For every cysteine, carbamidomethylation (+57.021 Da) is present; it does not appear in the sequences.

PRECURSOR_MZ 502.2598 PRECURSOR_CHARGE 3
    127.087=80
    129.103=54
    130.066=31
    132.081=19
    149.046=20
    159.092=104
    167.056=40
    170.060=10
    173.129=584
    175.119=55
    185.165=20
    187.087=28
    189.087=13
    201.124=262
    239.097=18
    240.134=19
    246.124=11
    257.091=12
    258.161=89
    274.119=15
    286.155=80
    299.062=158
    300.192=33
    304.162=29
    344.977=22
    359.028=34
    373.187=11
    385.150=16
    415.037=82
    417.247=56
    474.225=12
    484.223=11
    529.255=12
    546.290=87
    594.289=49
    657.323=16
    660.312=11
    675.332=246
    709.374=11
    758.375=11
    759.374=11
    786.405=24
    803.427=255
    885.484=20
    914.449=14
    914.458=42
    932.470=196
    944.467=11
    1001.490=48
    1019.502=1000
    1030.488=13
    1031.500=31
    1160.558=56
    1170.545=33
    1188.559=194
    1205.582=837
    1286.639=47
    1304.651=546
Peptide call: SLVWSEKEEIER
Est. probability: 99%
PTMs: none
Intensity explained: 84%
Backbone bonds with an ion: 11 of 11
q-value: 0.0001
Protein: Leukotriene A-4 hydrolase isoform X1 (LOC113504874, A0A7E5WQX7)
Taxon: Trichoplusia ni
Precursor neutral mass: 1503.758 Da
Annotated peaks: 175.12 = y1 | 304.16 = y2 | 417.25 = y3 | 546.29 = y4 | 675.33 = y5 | 803.43 = y6 | 932.47 = y7 | 1019.50 = y8 | 1205.58 = y9 | 1304.65 = y10 | 709.37 = y11 2+ | 201.12 = b2 | 300.19 = b3 | 657.32 = y5-H2O | 786.41 = y6-NH3 | 914.46 = y7-H2O | 1001.49 = y8-H2O | 1188.56 = y9-NH3 | 594.29 = y9-H2O 2+ | 1286.64 = y10-H2O | 173.13 = a2 | 246.12 = int WS-CO | 258.16 = int VW-CO | 274.12 = int WS | 286.16 = int VW | 373.19 = int VWS | 159.09 = imm W

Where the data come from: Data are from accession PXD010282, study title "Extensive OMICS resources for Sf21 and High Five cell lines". Species listed for the study: Spodoptera frugiperda and Trichoplusia ni. Conditions of this sample: strain: High Five; material: cells; extract: tryptic peptides, high pH reversed-phase prefractionated; method: MaxQuant Andromeda peak list, HCD FTMS. Proteolytic enzyme: trypsin. The peak lists were processed by MaxQuant, which moves fragments of known charge to their 1+ m/z.